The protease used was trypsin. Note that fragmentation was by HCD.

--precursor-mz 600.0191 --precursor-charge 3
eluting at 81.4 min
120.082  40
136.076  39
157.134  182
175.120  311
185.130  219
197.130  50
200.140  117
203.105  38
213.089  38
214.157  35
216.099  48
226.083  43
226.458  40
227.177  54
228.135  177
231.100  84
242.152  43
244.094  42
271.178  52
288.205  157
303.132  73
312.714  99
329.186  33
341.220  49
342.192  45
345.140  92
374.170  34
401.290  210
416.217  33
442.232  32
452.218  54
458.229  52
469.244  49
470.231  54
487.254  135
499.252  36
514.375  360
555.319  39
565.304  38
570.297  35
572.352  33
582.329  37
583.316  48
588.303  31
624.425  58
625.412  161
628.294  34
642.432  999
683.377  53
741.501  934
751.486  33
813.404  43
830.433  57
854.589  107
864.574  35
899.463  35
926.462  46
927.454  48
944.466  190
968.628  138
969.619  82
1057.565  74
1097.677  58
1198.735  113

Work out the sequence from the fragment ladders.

The neutral mass of the precursor (m/z 600.0191, 3+) is 1797.035 Da.

The y series goes from the C-terminus, and its starting value is water plus a proton (19.018):
y1 175.120: +156.102 = R
y2 288.205: +113.085 = L/I
y3 401.290: +113.085 = L/I
y4 514.375: +113.085 = L/I
y5 642.432: +128.057 = Q
y6 741.501: +99.069 = V
y7 854.589: +113.088 = L/I
y8 968.628: +114.039 = N
y9 1097.677: +129.049 = E
y10 1198.735: +101.058 = T
MH+ exceeds the last y ion by 599.31, corresponding to an open gap

Beginning at a proton (1.007), read the b ions from the N-terminus:
b2 185.130: +184.123 = a gap consistent with A + L/I
b ion 487.254: +302.124 = an open gap
b ion 830.433: +343.179 = an open gap
b ion 944.466: +114.033 = N
b ion 1057.565: +113.099 = L/I

Across the two ladders, b 487.254 to the complement of y 1198.735: 113.06 = L/I

That gives (184.123 Da)(302.124 Da)LTENLVQLLLR; these steps do not settle the rest. Any L could be I.

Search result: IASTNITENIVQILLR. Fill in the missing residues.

IA accounts for the 184.123 gap (calc. 184.121).
STN accounts for the 302.124 gap (calc. 302.123).
Calculated mass 1797.036 Da; observed 1797.035 Da.

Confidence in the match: near certain, 99%
Annotation: 175.120 = y1+ | 288.205 = y2+ | 401.290 = y3+ | 514.375 = y4+ | 642.432 = y5+ | 741.501 = y6+ | 854.589 = y7+ | 968.628 = y8+ | 1097.677 = y9+ | 1198.735 = y10+ | 185.130 = b2+ | 487.254 = b5+ | 830.433 = b8+ | 944.466 = b9+ | 1057.565 = b10+ | 271.178 = y2-NH3+ | 625.412 = y5-NH3+ | 469.244 = b5-H2O+ | 470.231 = b5-NH3+ | 582.329 = b6-H2O+ | 583.316 = b6-NH3+ | 683.377 = b7-H2O+ | 813.404 = b8-NH3+ | 926.462 = b9-H2O+ | 927.454 = b9-NH3+ | 157.134 = a2+ | 200.140 = internal NI-CO | 203.105 = internal TE-CO | 213.089 = internal TE-H2O | 214.157 = internal QI-CO | 216.099 = internal TN | 226.083 = internal EN-H2O | 227.177 = internal IL | 228.135 = internal NI | 231.100 = internal TE | 242.152 = internal QI | 244.094 = internal EN | 303.132 = internal STN | 329.186 = internal TNI | 341.220 = internal IVQ | 345.140 = internal TEN | 374.170 = internal ASTN | 416.217 = internal STNI | 458.229 = internal NITE